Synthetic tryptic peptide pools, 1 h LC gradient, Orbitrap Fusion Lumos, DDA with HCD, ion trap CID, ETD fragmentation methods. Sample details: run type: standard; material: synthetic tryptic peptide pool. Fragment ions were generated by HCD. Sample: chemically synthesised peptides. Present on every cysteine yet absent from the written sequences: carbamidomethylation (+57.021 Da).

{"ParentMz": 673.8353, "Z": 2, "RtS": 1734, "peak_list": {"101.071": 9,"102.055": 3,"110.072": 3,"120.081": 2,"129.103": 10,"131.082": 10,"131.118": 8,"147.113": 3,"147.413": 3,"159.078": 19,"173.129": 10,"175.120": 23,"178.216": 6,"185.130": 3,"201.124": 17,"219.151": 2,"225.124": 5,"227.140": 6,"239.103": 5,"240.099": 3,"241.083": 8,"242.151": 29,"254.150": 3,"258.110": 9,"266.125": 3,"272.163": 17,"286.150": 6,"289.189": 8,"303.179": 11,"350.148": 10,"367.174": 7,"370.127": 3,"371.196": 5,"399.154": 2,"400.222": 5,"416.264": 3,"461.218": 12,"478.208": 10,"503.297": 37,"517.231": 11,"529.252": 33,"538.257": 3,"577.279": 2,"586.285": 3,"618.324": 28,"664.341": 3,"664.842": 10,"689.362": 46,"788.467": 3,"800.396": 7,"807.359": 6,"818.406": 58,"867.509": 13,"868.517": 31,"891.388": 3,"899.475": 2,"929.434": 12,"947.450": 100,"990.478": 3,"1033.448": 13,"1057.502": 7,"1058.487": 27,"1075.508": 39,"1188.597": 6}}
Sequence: SALQEEADSIQR
P(correct): 99%
Mods: none
Molecular formula: C54H91N17O23
Precursor mass error: +6.4 ppm
Matched intensity: 69%
Bonds covered: 10 of 11
Order not shown by the fragments: S1-A2
Labelled peaks: 175.120 [y1]; 303.179 [y2]; 416.264 [y3]; 503.297 [y4]; 618.324 [y5]; 689.362 [y6]; 818.406 [y7]; 947.450 [y8]; 1075.508 [y9]; 538.257 [y9(2+)]; 1188.597 [y10]; 159.078 [b2]; 272.163 [b3]; 400.222 [b4]; 286.150 [y2-NH3]; 800.396 [y7-H2O]; 929.434 [y8-H2O]; 1057.502 [y9-H2O]; 1058.487 [y9-NH3]; 586.285 [y10-NH3(2+)]; 254.150 [b3-H2O]; 131.082 [a2]; 173.129 [internal SI-CO]; 185.130 [internal AL]; 201.124 [internal SI]; 240.099 [internal QE-H2O]; 242.151 [internal LQ]; 258.110 [internal QE]; 371.196 [internal LQE]; 101.071 [immonium Q]; 102.055 [immonium E]